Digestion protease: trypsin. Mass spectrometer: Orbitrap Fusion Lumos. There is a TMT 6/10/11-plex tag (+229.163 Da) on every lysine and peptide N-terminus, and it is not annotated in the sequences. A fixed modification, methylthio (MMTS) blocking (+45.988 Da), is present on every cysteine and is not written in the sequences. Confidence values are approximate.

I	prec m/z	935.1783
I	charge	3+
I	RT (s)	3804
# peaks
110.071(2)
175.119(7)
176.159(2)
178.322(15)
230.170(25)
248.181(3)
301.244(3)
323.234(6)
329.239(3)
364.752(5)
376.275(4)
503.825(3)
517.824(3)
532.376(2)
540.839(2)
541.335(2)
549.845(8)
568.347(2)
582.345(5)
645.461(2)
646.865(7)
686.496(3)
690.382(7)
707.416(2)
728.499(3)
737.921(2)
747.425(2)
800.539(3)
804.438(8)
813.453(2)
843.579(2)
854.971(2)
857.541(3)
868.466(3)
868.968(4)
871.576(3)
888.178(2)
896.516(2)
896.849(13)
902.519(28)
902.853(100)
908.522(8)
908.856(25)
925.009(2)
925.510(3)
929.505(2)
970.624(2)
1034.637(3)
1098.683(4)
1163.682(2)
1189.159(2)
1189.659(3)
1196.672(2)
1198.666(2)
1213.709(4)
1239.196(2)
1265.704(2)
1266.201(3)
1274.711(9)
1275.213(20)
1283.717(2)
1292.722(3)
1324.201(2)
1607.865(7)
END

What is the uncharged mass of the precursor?
2802.513 Da, from (m/z − 1.00728) × 3.

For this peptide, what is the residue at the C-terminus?
Arginine (R)

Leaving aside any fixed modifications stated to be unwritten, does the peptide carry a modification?
Yes, this peptide has phosphorylation on T14.

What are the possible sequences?
VKNAYEESLDQLET(ph)LKR [99%]

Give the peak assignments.
y1+ 175.119 | tag ion 230.170 | a1+ 301.244 | y3++ 323.234 | b1+ 329.239 | y4-H3PO4++ 364.752 | b5++ 517.824 | y2+ 532.376 | y7-H3PO4++ 549.845 | b6++ 582.345 | y3+ 645.461 | b7++ 646.865 | b2+ 686.496 | b8++ 690.382 | y10-H3PO4++ 707.416 | y4-H3PO4+ 728.499 | b9-H2O++ 737.921 | b3+ 800.539 | b10++ 804.438 | a4+ 843.579 | y5-H3PO4+ 857.541 | b11++ 868.466 | b11++ isotope 868.968 | b4+ 871.576 | precursor-H3PO4+++ 902.519 | b12++ 925.009 | b12++ isotope 925.510 | precursor-NH3+++ 929.505 | y6-H3PO4+ 970.624 | b5+ 1034.637 | y7-H3PO4+ 1098.683 | b6+ 1163.682 | y16-H3PO4++ 1189.159 | y16-H3PO4++ isotope 1189.659 | y8-H3PO4+ 1213.709 | b7-H2O+ 1274.711 | b7+ 1292.722 | b10+ 1607.865

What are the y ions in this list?
y1, y2 and y3.